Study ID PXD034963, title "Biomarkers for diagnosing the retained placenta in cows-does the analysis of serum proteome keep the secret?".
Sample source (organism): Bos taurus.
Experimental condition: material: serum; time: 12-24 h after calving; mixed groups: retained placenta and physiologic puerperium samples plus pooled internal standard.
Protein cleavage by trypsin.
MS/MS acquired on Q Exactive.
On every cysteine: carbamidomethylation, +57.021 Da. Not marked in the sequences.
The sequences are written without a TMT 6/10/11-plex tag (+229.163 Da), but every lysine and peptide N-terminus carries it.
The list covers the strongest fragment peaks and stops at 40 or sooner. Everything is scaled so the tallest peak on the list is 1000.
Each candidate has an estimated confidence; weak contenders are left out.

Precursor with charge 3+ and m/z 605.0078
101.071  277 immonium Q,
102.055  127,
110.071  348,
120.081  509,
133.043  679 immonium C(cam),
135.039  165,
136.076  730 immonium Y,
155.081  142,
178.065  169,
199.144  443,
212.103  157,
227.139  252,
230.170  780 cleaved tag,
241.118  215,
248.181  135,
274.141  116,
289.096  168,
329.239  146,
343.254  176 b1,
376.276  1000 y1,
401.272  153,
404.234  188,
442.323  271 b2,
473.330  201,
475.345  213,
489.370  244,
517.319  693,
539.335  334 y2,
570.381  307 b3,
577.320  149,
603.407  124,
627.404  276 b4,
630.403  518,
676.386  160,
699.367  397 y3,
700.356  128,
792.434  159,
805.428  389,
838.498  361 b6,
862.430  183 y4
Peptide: LVQGPNLYCYK 99%
Molecular formula: C78[13C]8H135N17[15N]2O21S; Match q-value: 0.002; Protein: Hemopexin (HPX, Q3SZV7); Protein positions: 420-430; Taxon: Bos taurus; Observed mass: 1812.002 Da